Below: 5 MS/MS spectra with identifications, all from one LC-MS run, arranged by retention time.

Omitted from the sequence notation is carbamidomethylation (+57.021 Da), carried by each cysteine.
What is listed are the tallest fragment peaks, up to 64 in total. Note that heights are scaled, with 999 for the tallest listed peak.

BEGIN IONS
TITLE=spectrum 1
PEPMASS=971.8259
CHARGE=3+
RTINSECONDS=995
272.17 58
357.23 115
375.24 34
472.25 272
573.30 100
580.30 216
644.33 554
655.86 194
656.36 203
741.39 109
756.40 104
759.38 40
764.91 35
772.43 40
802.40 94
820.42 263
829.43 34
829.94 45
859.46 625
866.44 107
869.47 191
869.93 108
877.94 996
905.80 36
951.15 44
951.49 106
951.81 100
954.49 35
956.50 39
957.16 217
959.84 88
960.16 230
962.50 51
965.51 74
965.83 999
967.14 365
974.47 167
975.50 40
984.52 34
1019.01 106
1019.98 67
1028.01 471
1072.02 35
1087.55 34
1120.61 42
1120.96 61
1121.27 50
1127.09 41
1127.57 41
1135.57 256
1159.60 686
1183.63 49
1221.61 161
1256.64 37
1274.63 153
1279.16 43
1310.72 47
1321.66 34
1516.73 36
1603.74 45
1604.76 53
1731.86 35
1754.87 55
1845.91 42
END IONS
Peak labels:
* 272.17 = y2
* 644.33 = y6
* 772.43 = y7
* 859.46 = y8
* 974.47 = y9
* 1159.60 = y11
* 580.30 = y11^2
* 1274.63 = y12
* 1516.73 = y14
* 1603.74 = y15
* 802.40 = y15^2
* 1731.86 = y16
* 866.44 = y16^2
* 1221.61 = y23^2
* 357.23 = b3
* 472.25 = b4
* 573.30 = b5
* 741.39 = b7
* 1310.72 = b12
* 655.86 = b12^2
* 756.40 = b14^2
* 820.42 = b15^2
* 1754.87 = b16
* 877.94 = b16^2
* 1028.01 = b19^2
* 1135.57 = b21^2
* 1321.66 = b25^2
* 956.50 = y9-H2O
* 1256.64 = y12-H2O
* 965.51 = b9-H2O
* 1019.01 = b19-H2O^2
* 965.83 = precursor-H2O^3
* 656.36 = b12^2 M+1
* 1604.76 = y15 M+1
Match: SIRDTPAKNAQKSNQN[Deamidated]GKDSKPSSTPR
Confidence: secure
Other contenders: n/a
Precursor error: -4.9 ppm
Matched intensity: 76%
Source protein: Nucleophosmin (NPM1, P06748)
Residues: 195-221
Order taken from the database: S1-R3, P6-A7, K8-Q11, G17-K18, P22-T25, P26-R27

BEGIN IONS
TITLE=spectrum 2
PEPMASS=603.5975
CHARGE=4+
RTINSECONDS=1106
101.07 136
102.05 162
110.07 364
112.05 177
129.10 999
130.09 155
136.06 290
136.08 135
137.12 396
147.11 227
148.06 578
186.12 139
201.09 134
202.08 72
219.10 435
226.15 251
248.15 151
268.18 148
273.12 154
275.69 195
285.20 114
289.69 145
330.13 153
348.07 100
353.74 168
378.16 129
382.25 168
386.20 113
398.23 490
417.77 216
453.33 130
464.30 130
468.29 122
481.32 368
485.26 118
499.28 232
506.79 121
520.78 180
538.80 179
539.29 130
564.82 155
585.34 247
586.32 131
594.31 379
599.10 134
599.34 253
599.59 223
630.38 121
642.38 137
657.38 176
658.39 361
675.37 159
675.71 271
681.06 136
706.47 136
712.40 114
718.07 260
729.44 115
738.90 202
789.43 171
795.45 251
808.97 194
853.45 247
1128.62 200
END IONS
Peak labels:
* 147.11 = y1
* 658.39 = y6
* 795.45 = y7
* 398.23 = y7^2
* 1128.62 = y10
* 564.82 = y10^2
* 657.38 = y12^2
* 738.90 = y13^2
* 789.43 = y14^2
* 853.45 = y16^2
* 285.20 = b2
* 382.25 = b3
* 481.32 = b4
* 289.69 = b5^2
* 706.47 = b6
* 353.74 = b6^2
* 417.77 = b8^2
* 468.29 = b9^2
* 642.38 = b12^2
* 808.97 = b15^2
* 585.34 = b16^3
* 675.37 = b19^3
* 718.07 = b20^3
* 129.10 = y1-H2O
* 130.09 = y1-NH3
* 485.26 = y4-NH3
* 268.18 = b2-NH3
* 464.30 = b4-NH3
* 453.33 = a4
* 599.10 = precursor-H2O^4
* 599.34 = precursor-NH3^4
* 186.12 = internal KG
* 226.15 = internal PK
* 101.07 = imm Q
* 110.07 = imm H
* 136.08 = imm Y
* 675.71 = b19^3 M+1
Match: KRPVPKGATYGKPVHHGVNQLK
Confidence: secure
Other contenders: n/a
Precursor error: -4.2 ppm
Matched intensity: 61%
Source protein: Large ribosomal subunit protein eL15 (RPL15, P61313)
Residues: 72-93
Order taken from the database: K1-R2, G7-A8, G11-K12, P13-H15, G17-N19

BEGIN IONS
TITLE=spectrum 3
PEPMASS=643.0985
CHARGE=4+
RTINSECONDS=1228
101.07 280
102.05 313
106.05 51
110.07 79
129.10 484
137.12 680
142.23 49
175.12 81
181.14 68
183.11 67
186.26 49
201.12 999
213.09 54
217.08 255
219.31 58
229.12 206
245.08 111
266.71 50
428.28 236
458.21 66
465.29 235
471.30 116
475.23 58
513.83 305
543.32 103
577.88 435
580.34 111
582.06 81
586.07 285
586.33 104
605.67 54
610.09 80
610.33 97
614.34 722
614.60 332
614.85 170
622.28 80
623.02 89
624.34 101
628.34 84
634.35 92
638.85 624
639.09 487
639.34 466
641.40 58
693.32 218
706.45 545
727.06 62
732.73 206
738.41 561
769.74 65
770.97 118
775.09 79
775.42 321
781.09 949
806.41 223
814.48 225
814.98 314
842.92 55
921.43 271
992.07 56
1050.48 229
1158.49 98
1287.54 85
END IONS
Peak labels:
* 175.12 = y1
* 513.83 = y8^2
* 577.88 = y9^2
* 428.28 = y10^3
* 706.45 = y11^2
* 471.30 = y11^3
* 770.97 = y12^2
* 814.48 = y13^2
* 543.32 = y13^3
* 738.41 = y18^3
* 781.09 = y19^3
* 586.07 = y19^4
* 614.34 = y20^4
* 229.12 = b2
* 1158.49 = b10
* 1287.54 = b11
* 201.12 = a2
* 638.85 = precursor-NH3^4
* 101.07 = imm Q
* 102.05 = imm E
* 586.33 = y19^4 M+1
* 614.60 = y20^4 M+1
* 614.85 = y20^4 M+2
* 814.98 = y13^2 M+1
Match: DLQGRDEQSEEKKKQLVRQVR
Confidence: probable
Other contenders: n/a
Precursor error: -3.2 ppm
Matched intensity: 57%
Source protein: Myosin-9 (MYH9, P35579)
Residues: 1572-1592
Order taken from the database: G4-Q8, K14-V20

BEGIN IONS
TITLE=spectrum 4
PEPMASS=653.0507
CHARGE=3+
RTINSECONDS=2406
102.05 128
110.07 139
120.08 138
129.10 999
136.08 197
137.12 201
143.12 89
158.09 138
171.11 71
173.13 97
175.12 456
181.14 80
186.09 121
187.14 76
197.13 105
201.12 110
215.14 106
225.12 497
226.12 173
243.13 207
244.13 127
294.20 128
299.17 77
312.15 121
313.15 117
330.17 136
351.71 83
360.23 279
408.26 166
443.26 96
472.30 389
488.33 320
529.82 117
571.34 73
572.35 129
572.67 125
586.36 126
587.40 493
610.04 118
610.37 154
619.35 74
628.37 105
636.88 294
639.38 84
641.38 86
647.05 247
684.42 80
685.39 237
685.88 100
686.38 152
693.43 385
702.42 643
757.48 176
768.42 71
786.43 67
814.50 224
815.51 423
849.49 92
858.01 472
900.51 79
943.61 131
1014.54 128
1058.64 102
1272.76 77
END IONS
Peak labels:
* 175.12 = y1
* 360.23 = y3
* 488.33 = y4
* 587.40 = y5
* 294.20 = y5^2
* 702.42 = y6
* 351.71 = y6^2
* 815.51 = y7
* 408.26 = y7^2
* 943.61 = y8
* 472.30 = y8^2
* 1058.64 = y9
* 529.82 = y9^2
* 586.36 = y10^2
* 1272.76 = y11
* 636.88 = y11^2
* 693.43 = y12^2
* 757.48 = y13^2
* 814.50 = y14^2
* 858.01 = y15^2
* 610.04 = y16^3
* 243.13 = b2
* 330.17 = b3
* 685.39 = b6
* 786.43 = b7
* 1014.54 = b9
* 628.37 = b11^2
* 685.88 = b12^2
* 158.09 = y1-NH3
* 684.42 = y6-H2O
* 849.49 = y15-NH3^2
* 225.12 = b2-H2O
* 312.15 = b3-H2O
* 768.42 = b7-H2O
* 619.35 = b11-H2O^2
* 102.05 = a1
* 215.14 = a2
* 647.05 = precursor-H2O^3
* 173.13 = internal LS-CO
* 201.12 = internal LS
* 244.13 = internal DK
* 443.26 = internal LSNK
* 610.37 = y16^3 M+1
* 686.38 = b12^2 M+1
Match: [Acetyl]-SLSNKLTLDKLDVKGKR
Confidence: secure
Other contenders: n/a
Precursor error: -3.3 ppm
Matched intensity: 74%
Source protein: Phosphoglycerate kinase 1 (PGK1, P00558)
Residues: 2-18
Order taken from the database: G15-K16

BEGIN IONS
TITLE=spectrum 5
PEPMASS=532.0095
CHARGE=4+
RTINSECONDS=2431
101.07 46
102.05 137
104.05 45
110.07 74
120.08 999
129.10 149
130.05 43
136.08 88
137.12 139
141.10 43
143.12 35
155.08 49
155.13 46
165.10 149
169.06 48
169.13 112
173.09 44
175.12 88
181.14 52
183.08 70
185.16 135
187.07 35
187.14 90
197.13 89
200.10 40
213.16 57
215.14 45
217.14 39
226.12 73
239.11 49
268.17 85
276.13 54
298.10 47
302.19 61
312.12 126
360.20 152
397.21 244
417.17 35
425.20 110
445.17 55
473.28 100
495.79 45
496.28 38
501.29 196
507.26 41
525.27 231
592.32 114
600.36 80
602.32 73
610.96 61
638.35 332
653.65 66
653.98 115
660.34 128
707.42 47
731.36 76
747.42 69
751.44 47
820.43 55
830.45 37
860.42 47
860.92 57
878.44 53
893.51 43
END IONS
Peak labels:
* 175.12 = y1
* 360.20 = y3
* 473.28 = y4
* 602.32 = y5
* 731.36 = y6
* 878.44 = y7
* 507.26 = y12^3
* 860.42 = y14^2
* 276.13 = b2
* 101.07 = imm Q
* 102.05 = imm E
* 104.05 = imm M
* 120.08 = imm F
* 860.92 = y14^2 M+1
Match: FQEAEERPKMFEELGQR with an M+1 precursor
Confidence: probable
Other contenders: n/a
Matched intensity: 32%
Source protein: Heat shock protein 105 kDa (HSPH1, Q92598)
Residues: 706-722
Order taken from the database: F1-Q2, A4-E5, E6-M10, G15-Q16

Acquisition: Sample: Homo sapiens. Recorded for this sample: material: cell lysate; method: SILAC, Q Exactive; silac pair: MCF-10A vs MCF-7. Enzyme: trypsin. The peptide ions were fragmented by HCD.